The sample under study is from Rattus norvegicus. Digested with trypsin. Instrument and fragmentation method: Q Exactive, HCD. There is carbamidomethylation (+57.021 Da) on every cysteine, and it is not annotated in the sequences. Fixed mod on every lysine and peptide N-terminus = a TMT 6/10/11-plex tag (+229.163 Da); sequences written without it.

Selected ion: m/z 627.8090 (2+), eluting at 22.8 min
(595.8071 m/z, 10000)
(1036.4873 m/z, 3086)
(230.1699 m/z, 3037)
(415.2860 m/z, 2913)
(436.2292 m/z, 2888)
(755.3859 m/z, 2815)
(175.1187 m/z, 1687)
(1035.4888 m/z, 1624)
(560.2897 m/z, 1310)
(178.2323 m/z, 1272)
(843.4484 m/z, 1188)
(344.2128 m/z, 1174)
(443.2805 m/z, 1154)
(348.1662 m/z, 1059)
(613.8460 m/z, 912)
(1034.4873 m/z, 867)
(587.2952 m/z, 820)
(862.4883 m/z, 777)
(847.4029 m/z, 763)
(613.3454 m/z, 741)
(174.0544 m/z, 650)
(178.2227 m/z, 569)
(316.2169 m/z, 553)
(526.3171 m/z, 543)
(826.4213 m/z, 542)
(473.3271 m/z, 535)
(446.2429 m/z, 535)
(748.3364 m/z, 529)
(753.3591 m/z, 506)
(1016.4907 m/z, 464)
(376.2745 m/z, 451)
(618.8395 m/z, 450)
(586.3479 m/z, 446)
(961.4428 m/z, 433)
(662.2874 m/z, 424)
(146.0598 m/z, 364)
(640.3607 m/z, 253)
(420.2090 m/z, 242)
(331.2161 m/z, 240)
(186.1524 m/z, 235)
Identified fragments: 175.1187 y(1), 230.1699 whole tag, 316.2169 a(1), 344.2128 b(1), 348.1662 y(2)-NH3, 415.2860 a(2), 436.2292 y(3), 443.2805 b(2), 526.3171 b(3)-CH4SO, 595.8071 p-CH4SO++, 640.3607 b(4)-CH4SO, 748.3364 y(6)-CH4SO, 755.3859 b(5)-CH4SO, 826.4213 b(6)-CH4SO, 847.4029 y(7)-CH4SO
ID: NVM[+15.9949]NDAW[+3.9949]R [90%]
PTMs: oxidation on M3 and oxidation to kynurenine on W7; Formula: C49[13C]4H84N15[15N]O17S; Calculated monoisotopic mass: 1253.6026 Da; Bond coverage: 4 of 7; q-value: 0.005; Protein match: Insulin-degrading enzyme (Ide, P35559); Position in protein: 193-200; Observed mass: 1253.603 Da; Order not shown by the fragments: M3-D5, A6-W7